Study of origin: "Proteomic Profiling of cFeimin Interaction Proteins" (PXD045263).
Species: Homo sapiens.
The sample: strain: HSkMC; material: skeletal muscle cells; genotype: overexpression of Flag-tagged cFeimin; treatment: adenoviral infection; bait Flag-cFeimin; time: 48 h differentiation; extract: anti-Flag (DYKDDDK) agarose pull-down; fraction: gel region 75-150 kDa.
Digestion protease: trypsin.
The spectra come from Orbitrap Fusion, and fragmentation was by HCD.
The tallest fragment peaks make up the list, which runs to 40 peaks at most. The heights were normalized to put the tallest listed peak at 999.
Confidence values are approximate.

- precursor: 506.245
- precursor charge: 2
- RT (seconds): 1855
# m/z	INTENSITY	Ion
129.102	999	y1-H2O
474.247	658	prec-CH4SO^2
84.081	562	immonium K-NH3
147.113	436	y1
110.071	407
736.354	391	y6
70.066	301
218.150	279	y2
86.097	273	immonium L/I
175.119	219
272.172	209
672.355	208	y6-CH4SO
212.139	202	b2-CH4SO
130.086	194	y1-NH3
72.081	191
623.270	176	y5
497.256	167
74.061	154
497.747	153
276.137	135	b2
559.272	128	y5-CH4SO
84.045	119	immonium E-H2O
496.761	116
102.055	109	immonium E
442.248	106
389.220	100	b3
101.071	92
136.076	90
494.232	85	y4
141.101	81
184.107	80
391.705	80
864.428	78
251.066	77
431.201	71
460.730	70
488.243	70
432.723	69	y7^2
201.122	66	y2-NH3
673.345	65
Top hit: M(ox)KLEM(ox)EAK (secure)
PTMs: oxidation on M1 and oxidation on M5
Molecular formula: C41H74N10O15S2
Calculated monoisotopic mass: 1010.4777 Da
Matched intensity: 64%
Protein's organism: Homo sapiens
Neutral mass: 1010.475 Da